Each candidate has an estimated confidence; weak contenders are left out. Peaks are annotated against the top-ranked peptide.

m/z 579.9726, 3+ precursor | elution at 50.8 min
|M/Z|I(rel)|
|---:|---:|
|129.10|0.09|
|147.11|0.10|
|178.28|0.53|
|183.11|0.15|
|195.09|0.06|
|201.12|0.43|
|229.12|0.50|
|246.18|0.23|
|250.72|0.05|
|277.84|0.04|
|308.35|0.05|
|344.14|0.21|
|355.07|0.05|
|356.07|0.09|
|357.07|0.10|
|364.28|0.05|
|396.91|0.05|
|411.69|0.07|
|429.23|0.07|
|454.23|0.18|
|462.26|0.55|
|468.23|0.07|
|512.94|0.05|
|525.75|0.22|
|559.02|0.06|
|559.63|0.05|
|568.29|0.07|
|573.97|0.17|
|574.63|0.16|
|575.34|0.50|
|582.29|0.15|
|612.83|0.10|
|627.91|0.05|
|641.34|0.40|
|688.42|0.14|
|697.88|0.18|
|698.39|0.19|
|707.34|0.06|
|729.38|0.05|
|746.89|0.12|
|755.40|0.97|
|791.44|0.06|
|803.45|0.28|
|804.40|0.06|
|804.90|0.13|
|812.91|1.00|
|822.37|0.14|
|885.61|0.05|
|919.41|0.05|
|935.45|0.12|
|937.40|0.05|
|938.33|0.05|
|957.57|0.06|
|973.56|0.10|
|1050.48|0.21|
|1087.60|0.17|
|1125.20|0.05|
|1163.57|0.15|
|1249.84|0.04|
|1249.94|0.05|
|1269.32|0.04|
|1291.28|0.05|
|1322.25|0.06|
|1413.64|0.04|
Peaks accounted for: 147.11 -> y1 +K, 246.18 -> y2 +V, 462.26 -> y4 +SE, 575.34 -> y5 +I, 688.42 -> y6 +L, 803.45 -> y7 +D, 973.56 -> y9 +GL, 1087.60 -> y10 +N, 612.83 -> y11^2+ +H, 641.34 -> y12^2+ +G, 697.88 -> y13^2+ +I, 755.40 -> y14^2+ +D, 812.91 -> y15^2+ +D, 229.12 -> b2 +LD, 344.14 -> b3 +D, 822.37 -> b8, 411.69 -> b8^2+, 935.45 -> b9 +L, 468.23 -> b9^2+, 1050.48 -> b10 +D, 525.75 -> b10^2+, 1163.57 -> b11 +L, 582.29 -> b11^2+, 129.10 -> y1-H2O, 746.89 -> y14-NH3^2+, 804.40 -> y15-NH3^2+, 201.12 -> a2, 573.97 -> prec-H2O^3+, 195.09 -> int(GH), 429.23 -> int(DLIS), 698.39 -> y13^2+ isotope
Potential peptides:
* LDDIGHNGLDLISEVK: near certain
PTMs: none | Calculated mass: 1736.8945 Da | Precursor mass error: +0.9 ppm | Explained intensity: 74% | Backbone bonds with an ion: 14 of 15 | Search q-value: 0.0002 | Precursor neutral mass: 1736.896 Da | Order not fixed by the main ion series: S13-E14

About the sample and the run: Species: Bacillus subtilis subsp. subtilis str. 168. Sample details: strain: 168; material: cells, soluble proteome; treatment: in-cell crosslinking with DSSO; extract: crosslinked peptides enriched by cation exchange and size exclusion chromatography. The proteins underwent trypsin digestion. MS instrument: Orbitrap Fusion Lumos.